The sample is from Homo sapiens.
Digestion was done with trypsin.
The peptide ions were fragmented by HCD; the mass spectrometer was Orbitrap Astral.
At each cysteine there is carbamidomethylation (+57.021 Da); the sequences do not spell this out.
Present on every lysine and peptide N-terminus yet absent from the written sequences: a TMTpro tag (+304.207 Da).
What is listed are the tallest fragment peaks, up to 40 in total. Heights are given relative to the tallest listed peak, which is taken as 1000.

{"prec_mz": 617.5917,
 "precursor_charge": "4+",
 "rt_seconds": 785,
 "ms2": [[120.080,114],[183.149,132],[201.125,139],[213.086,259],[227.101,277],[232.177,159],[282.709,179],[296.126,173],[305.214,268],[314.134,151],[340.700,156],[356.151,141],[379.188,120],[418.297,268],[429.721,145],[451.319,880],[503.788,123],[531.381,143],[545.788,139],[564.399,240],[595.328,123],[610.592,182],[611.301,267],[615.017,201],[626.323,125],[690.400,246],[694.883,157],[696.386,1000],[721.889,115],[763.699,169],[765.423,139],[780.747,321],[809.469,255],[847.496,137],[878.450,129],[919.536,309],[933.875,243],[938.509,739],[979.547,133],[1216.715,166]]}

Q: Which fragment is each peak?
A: b3 = 696.386, y1 = 451.319, b5 = 938.509, y5 = 919.536, int EP = 227.101, cleaved tag = 305.214, int PDTPLS = 611.301, int PD = 213.086, b4 = 809.469, y2 = 564.399, y2++ = 282.709, y8 = 1216.715, int PDT = 314.134, y11++ = 765.423, y6++ = 503.788

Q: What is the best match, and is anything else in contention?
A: YIDLEPDTPLSPEELK (very high)